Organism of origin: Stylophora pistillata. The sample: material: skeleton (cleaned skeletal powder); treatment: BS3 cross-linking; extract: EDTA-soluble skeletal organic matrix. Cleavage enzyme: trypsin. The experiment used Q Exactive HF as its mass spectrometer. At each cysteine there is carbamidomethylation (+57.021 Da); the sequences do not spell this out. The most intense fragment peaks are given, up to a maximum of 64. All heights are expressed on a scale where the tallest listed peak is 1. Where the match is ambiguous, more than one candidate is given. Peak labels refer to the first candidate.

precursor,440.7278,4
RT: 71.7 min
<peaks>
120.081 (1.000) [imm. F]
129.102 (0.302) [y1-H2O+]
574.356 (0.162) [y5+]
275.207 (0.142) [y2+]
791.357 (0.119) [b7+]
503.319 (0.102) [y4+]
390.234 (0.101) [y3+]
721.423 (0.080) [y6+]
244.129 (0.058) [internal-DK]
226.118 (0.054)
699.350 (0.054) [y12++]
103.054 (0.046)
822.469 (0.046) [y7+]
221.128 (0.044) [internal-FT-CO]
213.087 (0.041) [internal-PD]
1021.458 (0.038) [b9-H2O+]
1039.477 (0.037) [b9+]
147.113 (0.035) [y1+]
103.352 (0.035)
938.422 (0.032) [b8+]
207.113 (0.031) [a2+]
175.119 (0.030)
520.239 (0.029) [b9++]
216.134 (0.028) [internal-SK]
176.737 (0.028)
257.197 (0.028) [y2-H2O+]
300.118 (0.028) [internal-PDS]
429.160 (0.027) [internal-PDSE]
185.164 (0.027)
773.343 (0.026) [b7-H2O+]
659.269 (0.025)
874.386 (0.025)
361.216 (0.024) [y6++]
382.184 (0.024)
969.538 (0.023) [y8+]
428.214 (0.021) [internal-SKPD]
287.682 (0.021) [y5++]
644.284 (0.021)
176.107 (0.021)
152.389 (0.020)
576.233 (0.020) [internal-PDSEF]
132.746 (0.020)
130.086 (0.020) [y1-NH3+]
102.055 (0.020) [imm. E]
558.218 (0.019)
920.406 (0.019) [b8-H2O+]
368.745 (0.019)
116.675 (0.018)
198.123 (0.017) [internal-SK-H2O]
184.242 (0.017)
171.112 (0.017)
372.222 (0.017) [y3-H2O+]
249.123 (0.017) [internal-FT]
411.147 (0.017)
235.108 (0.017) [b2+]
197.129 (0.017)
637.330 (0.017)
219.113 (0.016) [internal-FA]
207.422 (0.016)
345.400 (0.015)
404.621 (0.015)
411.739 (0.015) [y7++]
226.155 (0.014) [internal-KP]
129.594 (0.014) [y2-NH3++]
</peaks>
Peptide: FSKPDSEFTFAIDKK
Match confidence: 0.99
Modifications: none
Molecular formula: C82H122N18O25
Monoisotopic mass: 1758.8829 Da
Explained intensity: 84%
Bonds covered: 10 of 14
Protein: Contactin-associated protein-like 2 (Cntnap2, A0A2B4SVV2)
Taxon: Stylophora pistillata
Precursor neutral mass: 1758.882 Da
Termini: one end was not made by the enzyme
Order taken from the database: F1-S2, P4-E7